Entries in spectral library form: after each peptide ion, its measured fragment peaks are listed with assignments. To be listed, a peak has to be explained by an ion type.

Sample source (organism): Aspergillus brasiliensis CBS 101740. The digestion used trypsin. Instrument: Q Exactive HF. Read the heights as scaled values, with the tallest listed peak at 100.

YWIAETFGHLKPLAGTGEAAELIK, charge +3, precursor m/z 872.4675
195.09 3 int. GH
243.13 3 int. EL
260.20 5 y2
308.17 5 int. GHL
322.15 57 a2
350.15 100 b2
373.28 11 y3
455.24 4 int. FGHL
463.23 13 b3
502.32 5 y4
534.27 4 b4
573.36 4 y5
635.36 5 y13^2+
635.86 5 y13^2+ isotope
644.40 4 y6
813.43 4 y8-NH3
830.46 7 y8
884.46 11 b16-H2O^2+
977.04 10 y19^2+
988.52 15 y10
1041.57 15 y20^2+
1059.57 18 y11
1077.08 31 y21^2+
1077.58 46 y21^2+ isotope
1124.61 6 y22-H2O^2+
1133.63 39 y22^2+
1172.64 6 y12
1251.68 5 y13-H2O
1269.71 42 y13
1346.68 5 b11
1397.80 14 y14
Match confidence: secure, 99%

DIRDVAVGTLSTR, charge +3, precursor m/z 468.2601
175.12 32 y1
308.67 30 y6-H2O^2+
363.20 59 y3
476.28 35 y4
500.24 23 b4
577.33 22 y5
599.31 27 b5
616.34 57 y6-H2O
634.35 68 y6
642.35 21 a6
670.35 100 b6
Match confidence: secure, 99%

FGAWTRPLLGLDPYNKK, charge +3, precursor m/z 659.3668
136.08 9 imm(Y)
147.11 22 y1
159.09 28 imm(W)
177.10 32 a2
205.10 74 b2
243.14 14 int. NK
261.12 9 int. PY
276.13 8 b3
325.19 16 y5^2+
375.17 9 int. PYN
389.25 8 y3
503.26 11 int. PYNK
649.37 100 y5
719.35 10 b6
757.94 16 y13^2+
850.98 20 y14^2+
915.00 38 y16^2+
929.50 12 b8
934.49 15 y8
Match confidence: probable, 90%